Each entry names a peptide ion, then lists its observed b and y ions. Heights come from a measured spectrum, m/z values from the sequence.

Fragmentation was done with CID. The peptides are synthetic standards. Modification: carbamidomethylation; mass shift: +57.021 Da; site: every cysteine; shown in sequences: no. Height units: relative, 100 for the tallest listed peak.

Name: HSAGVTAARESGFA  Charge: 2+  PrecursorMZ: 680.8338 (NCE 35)
225.098 28 b2
237.123 3 y2
294.145 1 y3
296.135 7 b3
353.157 5 b4
369.182 2 y7^2+
381.177 1 y4
426.228 4 b9^2+
452.225 30 b5
490.749 6 b10^2+
510.219 4 y5
533.270 4 y11^2+
534.265 20 b11^2+
553.273 22 b6
562.776 16 b12^2+
568.788 2 y12^2+
612.304 6 y13^2+
624.310 16 b7
636.310 100 b13^2+
666.321 9 y6
695.347 6 b8
737.358 20 y7
808.395 24 y8
851.448 6 b9
909.442 92 y9
980.491 6 b10
1008.511 13 y10
1065.532 50 y11
1067.523 5 b11
1124.544 3 b12
1136.569 93 y12
1223.601 43 y13

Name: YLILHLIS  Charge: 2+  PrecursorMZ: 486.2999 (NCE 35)
219.134 2 y2
277.155 25 b2
377.237 9 b6^2+
390.239 7 b3
433.779 100 b7^2+
469.277 7 y4
582.361 12 y5
640.382 4 b5
695.445 45 y6
753.466 27 b6
866.550 48 b7

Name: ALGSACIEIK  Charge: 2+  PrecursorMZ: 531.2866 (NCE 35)
185.128 15 b2
242.150 3 b3
260.197 6 y2
329.182 4 b4
389.239 5 y3
400.219 4 b5
439.226 11 y8^2+
495.768 7 y9^2+
502.324 3 y4
560.250 1 b6
662.354 15 y5
673.334 3 b7
733.391 16 y6
802.376 7 b8
820.423 9 y7
877.445 100 y8
915.460 8 b9

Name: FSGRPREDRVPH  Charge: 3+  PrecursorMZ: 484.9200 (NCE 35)
156.077 19 y1
235.108 15 b2
253.130 8 y2
254.653 2 y4^2+
292.129 2 b3
312.167 6 y5^2+
351.196 8 b6^2+
352.198 6 y3
376.688 3 y6^2+
415.717 23 b7^2+
448.230 18 b4
454.738 13 y7^2+
473.230 100 b8^2+
503.265 20 y8^2+
508.299 22 y4
551.281 9 b9^2+
581.315 10 y9^2+
600.815 7 b10^2+
609.826 9 y10^2+
623.326 14 y5
649.342 39 b11^2+
653.342 6 y11^2+
701.384 3 b6
752.369 5 y6
830.427 3 b7
945.454 3 b8

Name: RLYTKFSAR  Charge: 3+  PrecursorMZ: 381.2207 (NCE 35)
175.119 7 y1
240.632 18 y4^2+
246.156 9 y2
270.192 4 b2
304.679 9 y5^2+
331.703 6 b5^2+
333.188 58 y3
355.203 3 y6^2+
405.237 23 b6^2+
433.256 15 b3
436.735 4 y7^2+
448.753 1 b7^2+
480.257 100 y4
484.272 3 b8^2+
493.277 3 y8^2+
534.303 44 b4
608.352 4 y5
662.398 19 b5

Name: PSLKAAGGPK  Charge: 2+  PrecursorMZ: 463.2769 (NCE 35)
147.113 5 y1
185.092 23 b2
244.166 9 y2
298.176 11 b3
301.187 5 y3
314.692 9 y7^2+
341.698 7 b8^2+
358.208 16 y4
371.235 25 y8^2+
390.224 7 b9^2+
414.751 100 y9^2+
426.271 20 b4
429.246 30 y5
497.308 7 b5
500.283 100 y6
568.345 11 b6
625.367 5 b7
628.378 77 y7
682.388 11 b8
741.462 57 y8
779.441 5 b9
828.494 27 y9

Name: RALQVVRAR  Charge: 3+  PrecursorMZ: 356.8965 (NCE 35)
171.118 5 b3^2+
175.119 13 y1
201.632 3 y3^2+
228.146 8 b2
235.148 8 b4^2+
246.156 12 y2
251.166 3 y4^2+
284.682 3 b5^2+
300.701 40 y5^2+
334.216 5 b6^2+
341.230 30 b3
364.730 100 y6^2+
402.257 7 y3
412.267 47 b7^2+
421.272 22 y7^2+
447.785 22 b8^2+
456.791 92 y8^2+
469.288 40 b4
501.326 42 y4
568.357 15 b5
600.394 5 y5
667.425 3 b6

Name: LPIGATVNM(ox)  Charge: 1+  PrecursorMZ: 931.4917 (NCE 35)
280.096 10 y2
324.228 2 b3
379.165 8 y3
381.250 2 b4
452.287 16 b5
480.212 17 y4
551.249 6 y5
553.334 33 b6
608.271 44 y6
652.403 100 b7
721.355 20 y7
766.446 82 b8
818.408 43 y8

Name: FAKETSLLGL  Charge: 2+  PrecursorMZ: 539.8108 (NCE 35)
189.123 37 y2
219.113 8 b2
302.207 28 y3
332.669 1 b6^2+
347.208 10 b3
389.211 5 b7^2+
415.292 12 y4
430.758 4 y8^2+
445.753 17 b8^2+
466.277 7 y9^2+
474.263 65 b9^2+
476.250 5 b4
502.324 55 y5
577.298 44 b5
603.371 5 y6
664.330 9 b6
732.414 15 y7
777.414 42 b7
860.509 41 y8
890.498 100 b8
947.520 14 b9

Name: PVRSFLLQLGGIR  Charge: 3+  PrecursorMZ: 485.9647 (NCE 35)
175.119 2 y1
197.128 2 b2
258.169 5 y5^2+
288.203 2 y2
294.169 2 b5^2+
322.198 8 y6^2+
345.224 15 y3
350.711 13 b6^2+
353.230 4 b3
378.740 6 y7^2+
402.246 100 y4
407.253 35 b7^2+
440.262 1 b4
471.282 55 b8^2+
515.330 67 y5
527.824 44 b9^2+
556.335 9 b10^2+
584.846 2 b11^2+
587.330 4 b5
630.383 3 y11^2+
641.388 2 b12^2+
643.389 32 y6
679.917 1 y12^2+
700.414 25 b6
756.473 3 y7
813.498 18 b7
941.557 11 b8